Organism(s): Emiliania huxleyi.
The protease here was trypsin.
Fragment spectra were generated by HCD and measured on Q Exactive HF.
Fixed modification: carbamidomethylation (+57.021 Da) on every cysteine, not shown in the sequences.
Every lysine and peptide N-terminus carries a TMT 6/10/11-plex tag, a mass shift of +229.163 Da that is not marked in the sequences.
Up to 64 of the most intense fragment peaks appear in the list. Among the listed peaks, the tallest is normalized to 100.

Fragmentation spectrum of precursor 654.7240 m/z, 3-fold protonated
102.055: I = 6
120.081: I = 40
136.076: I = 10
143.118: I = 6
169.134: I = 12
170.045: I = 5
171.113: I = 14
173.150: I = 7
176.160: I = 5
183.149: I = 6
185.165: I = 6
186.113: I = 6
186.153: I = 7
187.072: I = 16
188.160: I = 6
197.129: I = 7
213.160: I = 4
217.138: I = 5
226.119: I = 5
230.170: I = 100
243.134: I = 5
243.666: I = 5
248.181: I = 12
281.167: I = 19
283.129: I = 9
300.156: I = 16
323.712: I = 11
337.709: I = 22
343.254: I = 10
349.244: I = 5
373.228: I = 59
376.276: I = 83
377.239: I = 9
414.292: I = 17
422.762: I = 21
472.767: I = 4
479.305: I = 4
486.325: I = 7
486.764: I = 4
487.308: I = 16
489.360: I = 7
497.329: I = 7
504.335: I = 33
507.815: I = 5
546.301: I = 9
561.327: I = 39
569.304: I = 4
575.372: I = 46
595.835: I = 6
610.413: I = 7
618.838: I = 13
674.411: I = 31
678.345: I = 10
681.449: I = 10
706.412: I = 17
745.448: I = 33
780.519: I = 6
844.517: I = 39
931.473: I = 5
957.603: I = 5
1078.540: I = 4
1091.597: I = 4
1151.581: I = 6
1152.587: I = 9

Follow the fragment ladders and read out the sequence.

A neutral mass of 1961.150 Da follows from the precursor at m/z 654.7240 with charge 3+.

The y-ion series, read from the C-terminus, with a start of 19.018 (water plus a proton):
y1 376.276: +357.258 = K(+229.16)
y2 504.335: +128.059 = Q
y3 575.372: +71.037 = A
y4 706.412: +131.040 = M
Last y ion to whole peptide (MH+): 1255.75 = an unread stretch

The b ions, taken from the N-terminus, build up from a proton (1.007):
b1 343.254: +342.247 = L/I with the terminal +229.16
b2 414.292: +71.038 = A
b3 561.327: +147.035 = M(+15.99)
b4 674.411: +113.084 = L/I
b5 745.448: +71.037 = A
b6 844.517: +99.069 = V
b7 957.603: +113.086 = L/I

b 957.603 plus y 706.412 differs from the neutral mass plus two protons by 299.15 = maybe L/I + W; order not shown

Together the steps give LAM[+15.9949]LAVL[299.15]MAQK, with each open stretch written as its mass. Leu and Ile weigh the same, so both are written L.

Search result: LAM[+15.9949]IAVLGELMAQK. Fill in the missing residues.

299.15: GEL, 299.148 by calculation
Whole peptide: calculated 1961.146 Da, measured 1961.150.

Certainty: near certain
Labelled peaks:
- 102.055: imm E
- 230.170: intact tag
- 300.156: internal LGE
- 343.254: b1+
- 376.276: y1+
- 414.292: b2+
- 486.325: y2-H2O+
- 487.308: y2-NH3+
- 497.329: b3-CH4SO+
- 504.335: y2+
- 561.327: b3+
- 575.372: y3+
- 610.413: b4-CH4SO+
- 674.411: b4+
- 681.449: b5-CH4SO+
- 706.412: y4+
- 745.448: b5+
- 780.519: b6-CH4SO+
- 844.517: b6+
- 957.603: b7+